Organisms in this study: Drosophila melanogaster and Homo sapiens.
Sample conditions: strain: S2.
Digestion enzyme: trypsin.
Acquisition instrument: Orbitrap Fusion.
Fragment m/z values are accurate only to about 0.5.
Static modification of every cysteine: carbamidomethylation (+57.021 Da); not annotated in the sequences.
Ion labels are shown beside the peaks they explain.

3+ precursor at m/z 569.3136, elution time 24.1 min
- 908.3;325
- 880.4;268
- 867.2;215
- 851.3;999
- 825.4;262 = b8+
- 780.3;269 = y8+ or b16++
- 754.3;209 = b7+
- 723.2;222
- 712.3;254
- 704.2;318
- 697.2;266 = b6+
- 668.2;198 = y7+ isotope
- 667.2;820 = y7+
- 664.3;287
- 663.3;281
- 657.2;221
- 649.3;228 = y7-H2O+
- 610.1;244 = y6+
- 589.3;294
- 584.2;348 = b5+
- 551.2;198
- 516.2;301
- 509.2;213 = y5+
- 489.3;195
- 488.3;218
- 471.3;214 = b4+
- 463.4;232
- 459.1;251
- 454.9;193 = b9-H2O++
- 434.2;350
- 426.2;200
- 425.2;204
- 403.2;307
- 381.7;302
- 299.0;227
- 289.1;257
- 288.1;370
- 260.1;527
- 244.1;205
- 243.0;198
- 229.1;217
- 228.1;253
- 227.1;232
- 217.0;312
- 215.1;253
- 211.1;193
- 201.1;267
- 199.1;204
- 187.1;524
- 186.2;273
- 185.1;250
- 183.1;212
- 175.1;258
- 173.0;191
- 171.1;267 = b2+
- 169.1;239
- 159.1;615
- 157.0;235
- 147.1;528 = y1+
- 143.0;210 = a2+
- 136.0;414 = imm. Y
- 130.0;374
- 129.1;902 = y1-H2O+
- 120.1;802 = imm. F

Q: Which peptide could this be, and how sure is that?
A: IGHYLLGATLGTGTFGK
Confidence in the match: high